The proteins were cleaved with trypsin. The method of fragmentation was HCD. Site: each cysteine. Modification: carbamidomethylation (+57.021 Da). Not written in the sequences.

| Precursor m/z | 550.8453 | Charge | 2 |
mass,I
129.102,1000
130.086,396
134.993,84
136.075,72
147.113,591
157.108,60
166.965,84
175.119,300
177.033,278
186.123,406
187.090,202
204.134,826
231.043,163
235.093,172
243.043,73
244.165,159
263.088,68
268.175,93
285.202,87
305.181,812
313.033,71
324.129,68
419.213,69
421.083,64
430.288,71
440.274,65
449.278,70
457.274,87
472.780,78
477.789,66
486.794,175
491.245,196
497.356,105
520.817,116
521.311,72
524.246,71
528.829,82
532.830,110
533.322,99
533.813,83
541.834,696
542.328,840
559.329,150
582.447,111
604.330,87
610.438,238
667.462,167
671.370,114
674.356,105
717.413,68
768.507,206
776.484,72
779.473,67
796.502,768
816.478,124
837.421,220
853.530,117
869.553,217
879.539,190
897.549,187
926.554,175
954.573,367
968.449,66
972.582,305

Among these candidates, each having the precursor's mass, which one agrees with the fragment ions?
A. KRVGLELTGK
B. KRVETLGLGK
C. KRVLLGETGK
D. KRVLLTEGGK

Candidate C.

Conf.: 99%
Assignments:
129.102,y1-18
130.086,y1-17
147.113,y1
186.123,y2-18
204.134,y2
268.175,b2-17
285.202,b2
305.181,y3
440.274,b8-18^2
449.278,b8^2
477.789,b9^2
486.794,y9^2
491.245,y5
497.356,b4
541.834,prec-18^2
542.328,prec-17^2
582.447,a5
604.330,y6
610.438,b5
667.462,b6
717.413,y7
768.507,a7
779.473,b7-17
796.502,b7
816.478,y8
869.553,a8
879.539,b8-18
897.549,b8
954.573,b9
972.582,y9